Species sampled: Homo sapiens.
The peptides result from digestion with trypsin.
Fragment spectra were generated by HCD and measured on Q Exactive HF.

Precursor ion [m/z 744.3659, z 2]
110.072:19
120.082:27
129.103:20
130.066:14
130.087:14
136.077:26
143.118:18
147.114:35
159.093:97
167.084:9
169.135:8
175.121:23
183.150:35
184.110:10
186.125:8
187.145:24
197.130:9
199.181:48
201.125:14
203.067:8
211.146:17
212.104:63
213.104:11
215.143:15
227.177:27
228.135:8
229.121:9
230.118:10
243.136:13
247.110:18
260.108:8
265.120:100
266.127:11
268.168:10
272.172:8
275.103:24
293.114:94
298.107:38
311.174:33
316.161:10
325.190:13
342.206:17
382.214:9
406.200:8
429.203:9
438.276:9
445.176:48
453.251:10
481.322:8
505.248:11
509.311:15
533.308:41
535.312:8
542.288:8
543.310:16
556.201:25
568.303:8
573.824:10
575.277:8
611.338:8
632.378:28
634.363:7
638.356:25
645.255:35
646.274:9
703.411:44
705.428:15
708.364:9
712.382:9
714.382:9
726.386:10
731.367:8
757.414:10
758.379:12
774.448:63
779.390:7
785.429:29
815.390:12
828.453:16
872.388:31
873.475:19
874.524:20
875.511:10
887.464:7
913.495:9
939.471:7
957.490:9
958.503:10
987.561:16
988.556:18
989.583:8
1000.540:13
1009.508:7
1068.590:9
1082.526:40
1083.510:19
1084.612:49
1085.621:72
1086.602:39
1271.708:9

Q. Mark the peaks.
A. 147.114 = y1 +K | 298.107 = y2 +C(triox) | 445.176 = y3 +F | 645.255 = y5 +AE | 872.388 = y8 +GGL | 1082.526 = y10 +PI | 293.114 = b2 +EY | 406.200 = b3 +L | 129.103 = y1-H2O | 130.087 = y1-NH3 | 275.103 = b2-H2O | 265.120 = a2 | 228.135 = int(IGG) | 268.168 = int(PIG) | 325.190 = int(PIGG) | 438.276 = int(PIGGL) | 509.311 = int(PIGGLA) | 120.082 = immonium F | 136.077 = immonium Y

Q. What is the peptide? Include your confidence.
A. EYLPIGGLAEFC(triox)K [probable, 90%]

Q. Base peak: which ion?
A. The ion observed at m/z 265.120 is a2. It represents the first 2 residues (EY), charge 1+, minus CO.

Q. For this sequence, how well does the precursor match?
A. Theory gives m/z 744.3580; the error is then +10.7 ppm.

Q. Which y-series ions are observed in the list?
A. y1, y2, y3, y5, y8 and y10.

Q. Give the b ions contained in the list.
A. b2 and b3.